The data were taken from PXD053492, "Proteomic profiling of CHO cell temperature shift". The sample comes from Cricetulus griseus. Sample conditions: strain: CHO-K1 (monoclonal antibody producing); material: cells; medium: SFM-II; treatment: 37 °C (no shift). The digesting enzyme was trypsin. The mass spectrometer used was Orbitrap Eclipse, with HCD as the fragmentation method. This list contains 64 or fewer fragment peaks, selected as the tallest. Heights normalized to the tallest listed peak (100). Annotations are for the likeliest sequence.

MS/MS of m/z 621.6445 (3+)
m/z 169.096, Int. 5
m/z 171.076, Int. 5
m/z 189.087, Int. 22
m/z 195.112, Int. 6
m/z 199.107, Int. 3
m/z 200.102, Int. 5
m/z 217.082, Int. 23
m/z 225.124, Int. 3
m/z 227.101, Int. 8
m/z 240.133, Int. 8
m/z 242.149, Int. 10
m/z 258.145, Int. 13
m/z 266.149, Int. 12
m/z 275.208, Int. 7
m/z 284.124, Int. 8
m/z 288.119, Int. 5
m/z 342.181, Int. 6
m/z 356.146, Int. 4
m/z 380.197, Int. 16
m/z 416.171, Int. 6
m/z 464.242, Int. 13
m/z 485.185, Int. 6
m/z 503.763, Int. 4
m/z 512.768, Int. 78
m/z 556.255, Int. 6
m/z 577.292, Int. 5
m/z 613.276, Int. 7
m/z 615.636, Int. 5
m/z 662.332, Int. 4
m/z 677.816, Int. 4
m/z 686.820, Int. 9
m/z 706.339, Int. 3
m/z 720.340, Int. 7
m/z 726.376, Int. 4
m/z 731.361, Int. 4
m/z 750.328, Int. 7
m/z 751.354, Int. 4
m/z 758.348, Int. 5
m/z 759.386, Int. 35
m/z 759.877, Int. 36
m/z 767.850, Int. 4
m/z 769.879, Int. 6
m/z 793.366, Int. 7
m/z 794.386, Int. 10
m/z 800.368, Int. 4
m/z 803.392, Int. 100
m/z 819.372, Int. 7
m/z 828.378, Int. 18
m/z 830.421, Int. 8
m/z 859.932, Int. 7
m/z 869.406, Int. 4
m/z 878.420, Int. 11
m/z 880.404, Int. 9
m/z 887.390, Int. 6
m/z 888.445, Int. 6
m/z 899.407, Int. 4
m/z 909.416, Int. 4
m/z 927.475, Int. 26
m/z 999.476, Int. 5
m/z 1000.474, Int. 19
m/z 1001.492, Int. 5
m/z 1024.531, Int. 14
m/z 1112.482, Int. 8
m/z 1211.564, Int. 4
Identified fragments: 240.133 is b3-H2O | 258.145 is b3 | 577.292 is y5 | 615.636 is parent-H2O 3+ | 706.339 is y6 | 731.361 is y13 2+ | 759.877 is y14 2+ | 793.366 is y7 | 794.386 is y15-H2O 2+ | 803.392 is y15 2+ | 859.932 is y16 2+ | 880.404 is y8 | 888.445 is y17 2+
Interpretation: SGLSGTRPQVSSESSQQK (prob. 99%)
Chemical formula: C74H127N25O31 | Precursor mass error: -0.7 ppm | Cleavages seen: 9 of 17 | Source protein: Deoxynucleotidyltransferase terminal-interacting protein 2 (Dnttip2, G3IG95) | Organism: Cricetulus griseus